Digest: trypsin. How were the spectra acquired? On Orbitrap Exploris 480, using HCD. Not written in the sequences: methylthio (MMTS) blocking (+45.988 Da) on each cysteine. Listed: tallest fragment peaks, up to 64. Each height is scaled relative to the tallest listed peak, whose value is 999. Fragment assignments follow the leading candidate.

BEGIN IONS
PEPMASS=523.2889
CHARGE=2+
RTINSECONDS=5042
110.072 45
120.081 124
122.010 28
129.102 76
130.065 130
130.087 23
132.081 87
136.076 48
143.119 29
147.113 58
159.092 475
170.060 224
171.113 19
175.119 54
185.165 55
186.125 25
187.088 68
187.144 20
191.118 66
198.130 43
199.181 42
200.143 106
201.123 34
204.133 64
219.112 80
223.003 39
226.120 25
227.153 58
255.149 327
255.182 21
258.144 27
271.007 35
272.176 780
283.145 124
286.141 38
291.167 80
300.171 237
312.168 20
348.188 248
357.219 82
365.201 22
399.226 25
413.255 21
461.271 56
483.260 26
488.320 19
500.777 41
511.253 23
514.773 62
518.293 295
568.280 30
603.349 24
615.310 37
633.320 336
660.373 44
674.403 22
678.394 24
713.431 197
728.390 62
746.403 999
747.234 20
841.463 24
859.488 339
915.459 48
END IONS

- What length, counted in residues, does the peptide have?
  A total of 10 residues.

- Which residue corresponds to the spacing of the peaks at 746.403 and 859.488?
  The step is 113.085; leucine or isoleucine (L/I) has residue mass 113.084 and matches it.

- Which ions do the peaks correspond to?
  746.40 -> y8 | 272.18 -> a2 | 159.09 -> Imm-W | 859.49 -> y9 | 633.32 -> y7 | 518.29 -> y6 | 348.19 -> y4 | 300.17 -> b2 | 291.17 -> y3 | 129.10 -> y1-18 | 204.13 -> y2 | 728.39 -> y8-18 | 514.77 -> precursor-17(2+) | 147.11 -> y1 | 461.27 -> y5 | 286.14 -> internal-LDG | 615.31 -> y7-18 | 143.12 -> internal-GI-28 | 258.14 -> internal-IGS | 399.23 -> internal-LLDG | 186.13 -> y2-18 | 130.09 -> y1-17 | 413.26 -> b3 | 171.11 -> internal-GI

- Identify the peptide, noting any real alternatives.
  WLLDGIGSGK
Certainty: 0.99

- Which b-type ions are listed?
  b2 and b3.

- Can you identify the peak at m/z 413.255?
  The ion b3 gives the peak at m/z 413.255; it corresponds to the first 3 residues (WLL), charge 1+.

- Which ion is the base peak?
  The signal at m/z 746.403 is annotated y8: the last 8 residues (LDGIGSGK), charge 1+.

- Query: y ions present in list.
  y1, y2, y3, y4, y5, y6, y7, y8 and y9.